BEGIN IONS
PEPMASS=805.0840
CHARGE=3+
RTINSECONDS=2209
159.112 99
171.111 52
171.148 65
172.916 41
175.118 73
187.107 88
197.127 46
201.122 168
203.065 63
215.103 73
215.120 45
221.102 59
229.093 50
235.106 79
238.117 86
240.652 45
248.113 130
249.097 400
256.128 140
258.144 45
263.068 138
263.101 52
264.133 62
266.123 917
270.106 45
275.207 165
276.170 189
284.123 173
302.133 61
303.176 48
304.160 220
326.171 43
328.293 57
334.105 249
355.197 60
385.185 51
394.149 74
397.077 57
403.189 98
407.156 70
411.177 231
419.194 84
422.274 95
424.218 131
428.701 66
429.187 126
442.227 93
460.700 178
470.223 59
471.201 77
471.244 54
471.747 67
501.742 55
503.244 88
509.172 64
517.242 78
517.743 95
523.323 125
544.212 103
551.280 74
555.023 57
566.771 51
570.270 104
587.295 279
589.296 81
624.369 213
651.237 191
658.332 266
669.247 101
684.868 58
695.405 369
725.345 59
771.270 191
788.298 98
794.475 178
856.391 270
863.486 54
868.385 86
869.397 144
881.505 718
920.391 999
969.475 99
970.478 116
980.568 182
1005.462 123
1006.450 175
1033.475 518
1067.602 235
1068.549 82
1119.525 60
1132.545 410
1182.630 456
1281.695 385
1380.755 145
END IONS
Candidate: KMNNVAM[Oxidation]DIVVDSVSVATTFKK
Posterior probability: 99%
PTMs: oxidation on M7
Calculated mass: 2412.2393 Da
Explained intensity: 59%
Protein match: FeS assembly protein SufB (Fjoh_1184, A5FKQ8)
Location: 123-144
Neutral mass: 2412.230 Da
Ion assignments: 159.112 -> SV-28 internal; 171.111 -> VA internal; 187.107 -> SV internal; 203.065 -> DS internal; 215.103 -> VD internal; 229.093 -> NN internal; 258.144 -> SVA internal; 263.068 -> M[Oxidation]D internal; 275.207 -> y2; 276.170 -> FK internal; 284.123 -> VDS-18 internal; 302.133 -> VDS internal; 334.105 -> AM[Oxidation]D internal; 403.189 -> b7(2+); 422.274 -> y3; 460.700 -> b8(2+); 471.201 -> b4-17; 517.242 -> b9(2+); 517.743 -> b9(2+) 13C; 523.323 -> y4; 566.771 -> b10(2+); 570.270 -> b5-17; 587.295 -> b5; 624.369 -> y5; 658.332 -> b6; 695.405 -> y6; 794.475 -> y7; 856.391 -> b8-64; 863.486 -> y8-18; 881.505 -> y8; 920.391 -> b8; 969.475 -> b9-64; 970.478 -> b9-64 13C; 980.568 -> y9; 1033.475 -> b9; 1067.602 -> y10; 1068.549 -> y20-18(2+); 1132.545 -> b10; 1182.630 -> y11; 1281.695 -> y12; 1380.755 -> y13

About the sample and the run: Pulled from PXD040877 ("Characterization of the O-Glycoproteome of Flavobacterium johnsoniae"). Source organism: Flavobacterium johnsoniae UW101. Sample details: strain: UW101; material: soluble fraction; extract: SDS-PAGE gel bands, trypsin digest. The digest was prepared with trypsin. The measurements were made on Orbitrap Fusion Lumos.